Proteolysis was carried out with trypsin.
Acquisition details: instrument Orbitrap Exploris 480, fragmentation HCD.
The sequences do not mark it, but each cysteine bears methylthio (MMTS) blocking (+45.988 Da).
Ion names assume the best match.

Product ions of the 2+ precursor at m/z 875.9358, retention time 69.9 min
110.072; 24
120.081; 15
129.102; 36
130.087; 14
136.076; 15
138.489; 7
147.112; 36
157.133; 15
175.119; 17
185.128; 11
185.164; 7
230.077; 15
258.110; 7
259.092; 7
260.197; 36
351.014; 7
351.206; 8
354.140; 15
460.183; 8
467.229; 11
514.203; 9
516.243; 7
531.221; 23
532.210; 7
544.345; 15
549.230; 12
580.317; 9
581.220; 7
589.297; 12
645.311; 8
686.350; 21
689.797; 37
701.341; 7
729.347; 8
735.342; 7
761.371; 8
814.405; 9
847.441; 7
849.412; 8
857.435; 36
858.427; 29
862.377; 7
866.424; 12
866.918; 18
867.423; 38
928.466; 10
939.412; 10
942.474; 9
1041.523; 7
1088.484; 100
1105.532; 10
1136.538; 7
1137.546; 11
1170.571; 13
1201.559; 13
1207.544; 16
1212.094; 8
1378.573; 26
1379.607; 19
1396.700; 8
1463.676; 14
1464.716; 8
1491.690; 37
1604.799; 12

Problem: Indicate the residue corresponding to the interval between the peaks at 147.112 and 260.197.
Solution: The separation is 113.085, consistent with leucine or isoleucine (L/I) at residue mass 113.084.

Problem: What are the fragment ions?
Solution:
129.102,y1-H2O
130.087,y1-NH3
136.076,Imm-Y
147.112,y1
260.197,y2
460.183,b4
544.345,y5
686.350,b6
689.797,b12++
849.412,b7
866.918,prec-H2O++
867.423,prec-NH3++
1207.544,b10
1378.573,b12
1463.676,a13
1491.690,b13

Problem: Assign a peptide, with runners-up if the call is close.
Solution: RGPCIIYNEDNGIIK
Conf.: near certain

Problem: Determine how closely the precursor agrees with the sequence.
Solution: The m/z should be 875.9344 in theory, so the error is +1.6 ppm.

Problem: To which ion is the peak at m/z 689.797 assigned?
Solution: Peak at m/z 689.797, assigned b12++: the first 12 residues (RGPCIIYNEDNG), charge 2+.